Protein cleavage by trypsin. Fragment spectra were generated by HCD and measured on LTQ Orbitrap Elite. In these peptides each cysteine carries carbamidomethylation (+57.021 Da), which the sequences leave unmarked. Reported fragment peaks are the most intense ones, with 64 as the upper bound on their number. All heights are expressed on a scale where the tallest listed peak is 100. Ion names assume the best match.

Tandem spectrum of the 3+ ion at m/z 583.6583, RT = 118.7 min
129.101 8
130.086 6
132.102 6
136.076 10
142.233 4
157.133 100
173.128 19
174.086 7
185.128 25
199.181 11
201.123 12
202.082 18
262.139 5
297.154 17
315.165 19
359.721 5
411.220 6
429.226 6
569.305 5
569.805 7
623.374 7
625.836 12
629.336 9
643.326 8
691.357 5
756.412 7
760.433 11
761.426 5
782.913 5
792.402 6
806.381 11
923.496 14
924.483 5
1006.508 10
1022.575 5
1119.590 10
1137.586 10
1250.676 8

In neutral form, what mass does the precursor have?
Evaluating 3 × (m/z − 1.00728) gives 1747.953 Da.

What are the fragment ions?
132.102 is y1, 623.374 is y5, 760.433 is y6, 923.496 is y7, 1022.575 is y8, 1137.586 is y9, 569.305 is y9²⁺, 1250.676 is y10, 625.836 is y10²⁺, 782.913 is y13²⁺, 185.128 is b2, 1119.590 is y9-H2O, 157.133 is a2, 173.128 is internal SI-CO, 174.086 is internal NS-CO, 201.123 is internal SI, 202.082 is internal NS, 297.154 is internal LNS-H2O, 315.165 is internal LNS, 429.226 is internal YHK, 136.076 is immonium Y

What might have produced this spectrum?
ALNSIIDVYHKYSLI
Estimated confidence: near certain

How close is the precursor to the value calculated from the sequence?
Computed m/z 583.6576, giving +1.3 ppm error.

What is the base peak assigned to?
You are looking at a2 at m/z 157.133, which corresponds to the first 2 residues (AL), charge 1+, minus CO.